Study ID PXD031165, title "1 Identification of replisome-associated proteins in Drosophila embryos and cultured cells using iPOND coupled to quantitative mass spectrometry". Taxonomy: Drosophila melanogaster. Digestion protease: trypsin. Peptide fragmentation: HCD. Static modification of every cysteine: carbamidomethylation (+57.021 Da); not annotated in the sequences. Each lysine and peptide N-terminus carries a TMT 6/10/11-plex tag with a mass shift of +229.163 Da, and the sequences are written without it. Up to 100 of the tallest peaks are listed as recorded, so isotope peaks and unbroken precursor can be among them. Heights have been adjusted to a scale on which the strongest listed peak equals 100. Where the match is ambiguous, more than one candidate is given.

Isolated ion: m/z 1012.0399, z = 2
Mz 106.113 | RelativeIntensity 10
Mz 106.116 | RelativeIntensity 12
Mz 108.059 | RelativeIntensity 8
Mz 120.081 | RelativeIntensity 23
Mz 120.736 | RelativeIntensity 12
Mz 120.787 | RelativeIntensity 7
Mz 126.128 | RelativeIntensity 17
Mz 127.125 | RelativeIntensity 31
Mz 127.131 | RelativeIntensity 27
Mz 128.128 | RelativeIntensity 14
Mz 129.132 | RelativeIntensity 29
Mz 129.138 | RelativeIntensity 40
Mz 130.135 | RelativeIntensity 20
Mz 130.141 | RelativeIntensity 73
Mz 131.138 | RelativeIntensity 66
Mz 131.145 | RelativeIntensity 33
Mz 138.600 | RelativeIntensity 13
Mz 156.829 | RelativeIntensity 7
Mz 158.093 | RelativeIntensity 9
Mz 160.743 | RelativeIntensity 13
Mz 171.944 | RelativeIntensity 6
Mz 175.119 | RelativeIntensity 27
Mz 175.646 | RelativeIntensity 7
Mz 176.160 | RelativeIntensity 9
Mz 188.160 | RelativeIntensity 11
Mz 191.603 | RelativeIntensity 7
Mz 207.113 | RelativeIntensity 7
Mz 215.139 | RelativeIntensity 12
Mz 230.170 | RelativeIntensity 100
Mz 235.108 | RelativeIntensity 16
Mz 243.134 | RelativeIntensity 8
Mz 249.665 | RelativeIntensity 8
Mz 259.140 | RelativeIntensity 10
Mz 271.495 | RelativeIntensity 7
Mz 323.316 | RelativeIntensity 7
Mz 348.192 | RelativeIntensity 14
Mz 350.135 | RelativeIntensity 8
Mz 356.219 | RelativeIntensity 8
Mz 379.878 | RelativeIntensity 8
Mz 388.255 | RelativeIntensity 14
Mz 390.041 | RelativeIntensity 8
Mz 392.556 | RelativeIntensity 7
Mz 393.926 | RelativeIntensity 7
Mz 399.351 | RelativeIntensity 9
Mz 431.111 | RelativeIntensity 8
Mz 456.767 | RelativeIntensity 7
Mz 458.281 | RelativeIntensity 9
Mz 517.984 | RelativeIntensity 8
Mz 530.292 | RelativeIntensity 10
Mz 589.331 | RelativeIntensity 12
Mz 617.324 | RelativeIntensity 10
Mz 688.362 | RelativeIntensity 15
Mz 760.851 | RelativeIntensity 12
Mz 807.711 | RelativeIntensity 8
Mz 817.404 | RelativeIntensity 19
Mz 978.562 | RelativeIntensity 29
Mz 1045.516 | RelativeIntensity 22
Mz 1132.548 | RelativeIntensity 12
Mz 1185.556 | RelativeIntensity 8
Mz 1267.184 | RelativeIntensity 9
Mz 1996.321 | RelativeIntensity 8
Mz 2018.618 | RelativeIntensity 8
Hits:
1. WNSAELDSFLIEITR (prob. 0.99)
Mods: only the fixed ones
Chemical formula: C89[13C]4H144N21[15N]O28
Theoretical neutral mass: 2022.0625 Da
Mass error: +1.4 ppm
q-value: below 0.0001
Protein match: 6-phosphogluconate dehydrogenase, decarboxylating (Pgd, P41572)
Species: Drosophila melanogaster
Residues whose order the peaks leave open: W1-N2, L6-D7, F9-T14
Assignments:
230.170,intact tag
130.141,reporter ion
131.138,reporter ion
129.138,reporter ion
131.145,reporter ion
127.125,reporter ion
129.132,reporter ion
978.562,y8
175.119,y1
127.131,reporter ion
120.081,Imm-F
1045.516,b7
130.135,reporter ion
817.404,b5
126.128,reporter ion
688.362,b4
128.128,reporter ion
348.192,internal SFL
388.255,a1
1132.548,b8
589.331,a3
259.140,y2-NH3
617.324,b3
530.292,b2
158.093,y1-NH3
356.219,internal LIE
350.135,internal DSF